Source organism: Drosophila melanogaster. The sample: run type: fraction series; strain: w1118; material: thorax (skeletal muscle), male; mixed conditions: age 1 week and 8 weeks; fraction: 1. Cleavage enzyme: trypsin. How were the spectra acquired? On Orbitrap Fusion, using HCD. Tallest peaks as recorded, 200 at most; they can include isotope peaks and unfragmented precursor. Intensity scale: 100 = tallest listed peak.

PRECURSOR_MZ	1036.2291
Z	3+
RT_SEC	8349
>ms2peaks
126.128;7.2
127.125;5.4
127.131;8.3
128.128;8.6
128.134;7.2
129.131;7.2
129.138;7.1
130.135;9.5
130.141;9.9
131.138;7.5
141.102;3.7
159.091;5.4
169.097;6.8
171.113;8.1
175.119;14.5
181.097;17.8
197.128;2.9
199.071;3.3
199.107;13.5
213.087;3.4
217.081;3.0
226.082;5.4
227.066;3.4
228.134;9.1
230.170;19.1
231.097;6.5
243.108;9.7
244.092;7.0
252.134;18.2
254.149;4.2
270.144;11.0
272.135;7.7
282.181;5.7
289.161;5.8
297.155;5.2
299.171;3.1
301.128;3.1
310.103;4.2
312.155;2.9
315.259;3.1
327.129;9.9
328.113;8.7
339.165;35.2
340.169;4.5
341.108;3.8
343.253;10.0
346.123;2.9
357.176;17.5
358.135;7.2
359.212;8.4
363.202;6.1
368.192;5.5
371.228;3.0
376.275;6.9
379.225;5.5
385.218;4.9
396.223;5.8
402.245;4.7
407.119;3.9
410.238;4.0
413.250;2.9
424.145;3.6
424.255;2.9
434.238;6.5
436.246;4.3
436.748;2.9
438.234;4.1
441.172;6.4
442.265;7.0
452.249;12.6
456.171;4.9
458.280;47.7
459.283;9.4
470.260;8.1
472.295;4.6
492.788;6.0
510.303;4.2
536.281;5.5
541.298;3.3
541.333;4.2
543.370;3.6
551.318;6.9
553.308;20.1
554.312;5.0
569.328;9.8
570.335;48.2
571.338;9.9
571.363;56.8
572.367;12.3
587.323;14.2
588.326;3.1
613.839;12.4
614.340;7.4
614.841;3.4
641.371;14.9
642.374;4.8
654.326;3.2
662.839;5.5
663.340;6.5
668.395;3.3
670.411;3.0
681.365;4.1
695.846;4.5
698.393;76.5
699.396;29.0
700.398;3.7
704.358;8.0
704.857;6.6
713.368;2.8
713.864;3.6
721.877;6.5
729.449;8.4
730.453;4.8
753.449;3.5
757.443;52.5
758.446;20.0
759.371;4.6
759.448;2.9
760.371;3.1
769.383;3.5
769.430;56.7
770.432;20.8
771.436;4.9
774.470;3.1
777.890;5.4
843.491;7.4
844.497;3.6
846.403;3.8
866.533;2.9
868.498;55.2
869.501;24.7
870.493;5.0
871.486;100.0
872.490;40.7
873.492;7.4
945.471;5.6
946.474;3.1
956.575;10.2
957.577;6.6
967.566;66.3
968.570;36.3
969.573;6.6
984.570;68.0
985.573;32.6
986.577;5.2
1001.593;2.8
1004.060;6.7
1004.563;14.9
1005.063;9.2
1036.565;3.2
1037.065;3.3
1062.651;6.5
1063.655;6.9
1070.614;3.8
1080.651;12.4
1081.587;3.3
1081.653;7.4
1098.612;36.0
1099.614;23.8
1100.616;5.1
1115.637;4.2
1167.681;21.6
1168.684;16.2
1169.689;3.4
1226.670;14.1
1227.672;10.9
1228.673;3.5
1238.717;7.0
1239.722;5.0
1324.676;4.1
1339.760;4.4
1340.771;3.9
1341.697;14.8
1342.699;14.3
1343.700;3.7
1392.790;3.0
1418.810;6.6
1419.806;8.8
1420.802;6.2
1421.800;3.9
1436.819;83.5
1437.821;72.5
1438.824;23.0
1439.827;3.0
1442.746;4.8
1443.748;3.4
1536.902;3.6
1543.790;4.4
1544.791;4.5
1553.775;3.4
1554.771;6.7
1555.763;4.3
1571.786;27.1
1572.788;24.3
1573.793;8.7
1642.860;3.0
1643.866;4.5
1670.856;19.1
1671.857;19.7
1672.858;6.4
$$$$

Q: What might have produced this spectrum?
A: [TMT6plex]-LDLWNLNQDTEVPTASIVVAGAPALNR (99%)

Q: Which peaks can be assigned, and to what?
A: 871.486 -> b(5); 1436.819 -> y(15); 698.393 -> y(7); 1437.821 -> y(15) isotope; 984.570 -> b(6); 967.566 -> y(10); 571.363 -> b(3); 769.430 -> y(8); 868.498 -> y(9); 757.443 -> b(4); 570.335 -> y(5); 458.280 -> b(2); 872.490 -> b(5) isotope; 968.570 -> y(10) isotope; 1098.612 -> b(7); 985.573 -> b(6) isotope; 699.396 -> y(7) isotope; 1571.786 -> b(11); 869.501 -> y(9) isotope; 1572.788 -> b(11) isotope; 1099.614 -> b(7) isotope; 1438.824 -> y(15) 2nd isotope; 1167.681 -> y(12); 770.432 -> y(8) isotope; 553.308 -> y(5)-NH3; 758.446 -> b(4) isotope; 1671.857 -> b(12) isotope; 1670.856 -> b(12); 230.170 -> intact tag; 252.134 -> internal-PTA-H2O; 181.097 -> internal-PT-H2O; 357.176 -> internal-PTAS; 1168.684 -> y(12) isotope; 641.371 -> y(6); 1341.697 -> b(9); 175.119 -> y(1); 1342.699 -> b(9) isotope; 1226.670 -> b(8); 199.107 -> internal-PT; 1080.651 -> y(11); 572.367 -> b(3) isotope; 270.144 -> internal-PTA; 1227.672 -> b(8) isotope; 956.575 -> a(6); 343.253 -> b(1); 130.141 -> tag reporter; 571.338 -> y(5) isotope; 569.328 -> internal-PTASIV; 243.108 -> internal-NQ; 130.135 -> tag reporter; 459.283 -> b(2) isotope; 228.134 -> internal-NL; 1419.806 -> y(15)-H2O isotope; 328.113 -> internal-DTE-H2O; 1573.793 -> b(11) 2nd isotope; 128.128 -> tag reporter; 729.449 -> a(4); 127.131 -> tag reporter; 171.113 -> internal-VA; 470.260 -> internal-PTASI; 272.135 -> y(2)-NH3; 131.138 -> tag reporter; 873.492 -> b(5) 2nd isotope; 843.491 -> a(5); 1081.653 -> y(11) isotope; 129.131 -> tag reporter; 358.135 -> internal-NQD; 126.128 -> tag reporter; 128.134 -> tag reporter; 129.138 -> tag reporter; 1238.717 -> y(13); 244.092 -> internal-QD; 169.097 -> internal-AP; 1554.771 -> b(11)-NH3; 1418.810 -> y(15)-H2O; 957.577 -> a(6) isotope; 969.573 -> y(10) 2nd isotope; 231.097 -> internal-TE; 1672.858 -> b(12) 2nd isotope; 1420.802 -> y(15)-H2O 2nd isotope; 396.223 -> internal-PALN; 289.161 -> y(2); 282.181 -> internal-PAL; 159.091 -> immonium W; 127.125 -> tag reporter; 986.577 -> b(6) 2nd isotope; 297.155 -> internal-AGAP; 1100.616 -> b(7) 2nd isotope; 554.312 -> y(5)-NH3 isotope; 1239.722 -> y(13) isotope; 385.218 -> y(8)^2; 771.436 -> y(8) 2nd isotope; 1442.746 -> b(10); 642.374 -> y(6) isotope; 730.453 -> a(4) isotope; 402.245 -> y(3); 1643.866 -> a(12) isotope; 1544.791 -> a(11) isotope; 1339.760 -> y(14); 1543.790 -> a(11); 1555.763 -> b(11)-NH3 isotope; 681.365 -> y(7)-NH3; 1324.676 -> b(9)-NH3; 1421.800 -> y(15)-H2O 3rd isotope; 1340.771 -> y(14) isotope; 1070.614 -> a(7); 1343.700 -> b(9) 2nd isotope; 141.102 -> internal-AP-CO; 700.398 -> y(7) 2nd isotope; 543.370 -> a(3); 844.497 -> a(5) isotope; 1228.673 -> b(8) 2nd isotope; 213.087 -> internal-TE-H2O; 1553.775 -> b(11)-H2O; 1169.689 -> y(12) 2nd isotope; 1443.748 -> b(10) isotope; 1081.587 -> b(7)-NH3; 199.071 -> internal-DT-H2O; 299.171 -> internal-ALN; 301.128 -> internal-WN; 315.259 -> a(1); 1642.860 -> a(12); 371.228 -> internal-ASIV; 1439.827 -> y(15) 3rd isotope; 217.081 -> internal-DT; 759.448 -> b(4) 2nd isotope; 346.123 -> internal-DTE; 197.128 -> internal-VP

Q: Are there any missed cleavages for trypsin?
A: Zero missed sites.

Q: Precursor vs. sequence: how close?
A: Theory gives m/z 1036.2293; the error is then -0.2 ppm.

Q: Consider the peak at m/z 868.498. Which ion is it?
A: The peak at m/z 868.498 comes from y(9), that is, the last 9 residues (VAGAPALNR), charge 1+.